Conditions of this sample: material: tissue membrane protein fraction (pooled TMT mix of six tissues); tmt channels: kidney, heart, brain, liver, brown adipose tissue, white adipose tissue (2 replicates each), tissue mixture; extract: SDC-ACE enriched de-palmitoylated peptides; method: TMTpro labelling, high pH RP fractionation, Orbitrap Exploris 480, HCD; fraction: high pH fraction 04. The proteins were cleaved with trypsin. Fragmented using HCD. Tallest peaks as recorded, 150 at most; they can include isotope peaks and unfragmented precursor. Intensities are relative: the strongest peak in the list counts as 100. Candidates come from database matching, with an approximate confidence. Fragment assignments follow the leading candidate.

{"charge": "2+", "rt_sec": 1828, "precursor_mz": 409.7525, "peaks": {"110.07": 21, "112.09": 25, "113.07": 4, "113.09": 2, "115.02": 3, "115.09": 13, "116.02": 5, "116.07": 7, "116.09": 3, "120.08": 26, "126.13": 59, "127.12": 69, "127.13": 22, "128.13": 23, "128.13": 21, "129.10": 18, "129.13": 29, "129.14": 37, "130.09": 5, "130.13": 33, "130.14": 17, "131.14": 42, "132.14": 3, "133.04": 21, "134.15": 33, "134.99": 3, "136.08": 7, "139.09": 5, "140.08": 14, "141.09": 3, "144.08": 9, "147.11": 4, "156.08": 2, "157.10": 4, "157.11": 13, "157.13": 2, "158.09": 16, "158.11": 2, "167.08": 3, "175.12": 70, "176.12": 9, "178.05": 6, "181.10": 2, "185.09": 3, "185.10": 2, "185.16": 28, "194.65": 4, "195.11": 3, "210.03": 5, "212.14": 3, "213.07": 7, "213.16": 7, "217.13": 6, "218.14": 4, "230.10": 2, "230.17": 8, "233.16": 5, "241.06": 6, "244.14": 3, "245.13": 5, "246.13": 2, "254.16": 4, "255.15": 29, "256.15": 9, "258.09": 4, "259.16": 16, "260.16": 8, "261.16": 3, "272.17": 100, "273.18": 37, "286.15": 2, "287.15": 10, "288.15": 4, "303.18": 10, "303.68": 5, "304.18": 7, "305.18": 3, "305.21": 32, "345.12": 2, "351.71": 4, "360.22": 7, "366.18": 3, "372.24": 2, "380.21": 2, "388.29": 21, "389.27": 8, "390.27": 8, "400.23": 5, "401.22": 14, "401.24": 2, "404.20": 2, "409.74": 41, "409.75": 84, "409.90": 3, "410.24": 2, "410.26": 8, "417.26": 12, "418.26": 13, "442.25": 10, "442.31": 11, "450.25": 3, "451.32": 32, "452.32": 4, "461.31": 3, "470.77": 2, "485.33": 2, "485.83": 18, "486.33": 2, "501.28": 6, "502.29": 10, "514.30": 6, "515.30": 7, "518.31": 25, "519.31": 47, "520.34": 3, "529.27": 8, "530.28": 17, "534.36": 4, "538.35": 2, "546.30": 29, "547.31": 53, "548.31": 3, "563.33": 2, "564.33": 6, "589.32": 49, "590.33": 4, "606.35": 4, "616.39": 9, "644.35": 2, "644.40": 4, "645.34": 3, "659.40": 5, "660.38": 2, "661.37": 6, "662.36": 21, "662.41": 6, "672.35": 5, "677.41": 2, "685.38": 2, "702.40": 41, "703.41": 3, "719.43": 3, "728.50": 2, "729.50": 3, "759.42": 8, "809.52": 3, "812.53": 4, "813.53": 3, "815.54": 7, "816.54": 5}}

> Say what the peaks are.
immonium R-NH3 112.09; immonium R-NH3 M+1 113.09; immonium F 120.08; reporter 126.13; reporter 127.12; reporter 127.13; reporter 128.13; reporter 128.13; reporter 129.13; reporter 129.14; reporter 130.13; reporter 130.14; reporter 131.14; reporter 132.14; reporter 134.15; y1-H2O 157.11; y1-NH3 158.09; y1-H2O M+1 158.11; y1 175.12; y1 M+1 176.12; a2 185.16; b2 213.16; y3-NH3 286.15; y3 303.18; y6-NH3²⁺ 351.71; y6²⁺ 360.22; p-NH3²⁺ 401.24; p²⁺ 409.75; p²⁺ M+1 410.26; int. LFR 417.26; y4-NH3 442.25; y5-NH3 589.32; y5-NH3 M+1 590.33; y5 606.35; y6-NH3 702.40; y6-NH3 M+1 703.41; y6 719.43

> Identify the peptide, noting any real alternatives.
VLFRGAR (95%)

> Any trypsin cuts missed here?
Cleavage did not occur after R4; the total is 1.

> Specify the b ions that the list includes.
b2.

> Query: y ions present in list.
y1, y3, y5 and y6.